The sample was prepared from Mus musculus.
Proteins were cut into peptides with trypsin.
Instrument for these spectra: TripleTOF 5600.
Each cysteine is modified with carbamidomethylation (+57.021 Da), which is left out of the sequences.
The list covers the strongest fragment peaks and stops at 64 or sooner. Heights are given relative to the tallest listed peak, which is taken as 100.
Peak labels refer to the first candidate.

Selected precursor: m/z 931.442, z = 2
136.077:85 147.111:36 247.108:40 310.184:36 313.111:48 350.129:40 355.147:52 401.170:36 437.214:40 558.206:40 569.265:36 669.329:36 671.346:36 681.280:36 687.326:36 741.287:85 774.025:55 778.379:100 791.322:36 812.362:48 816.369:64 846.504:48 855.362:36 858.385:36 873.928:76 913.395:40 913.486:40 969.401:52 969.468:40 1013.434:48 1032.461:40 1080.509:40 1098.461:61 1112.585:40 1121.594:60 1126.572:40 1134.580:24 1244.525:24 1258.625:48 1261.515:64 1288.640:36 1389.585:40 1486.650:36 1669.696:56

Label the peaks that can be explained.
Imm-Y (136.077) | y1+ (147.111) | b3-H2O+ (313.111) | b6+ (741.287) | b14++ (858.385) | y14++ (873.928) | b8+ (969.401) | b9+ (1098.461) | y9+ (1121.594) | y10+ (1258.625) | b10+ (1261.515) | b11+ (1389.585)

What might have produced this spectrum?
#1 DSQCLHVEEYQNLVK	99%

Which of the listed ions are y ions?
y1, y9, y10 and y14.

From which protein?
Polyamine-modulated factor 1-binding protein 1 (Pmfbp1, Q9WVQ0), residues 330 to 344.

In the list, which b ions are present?
b6, b8, b9, b10, b11 and b14.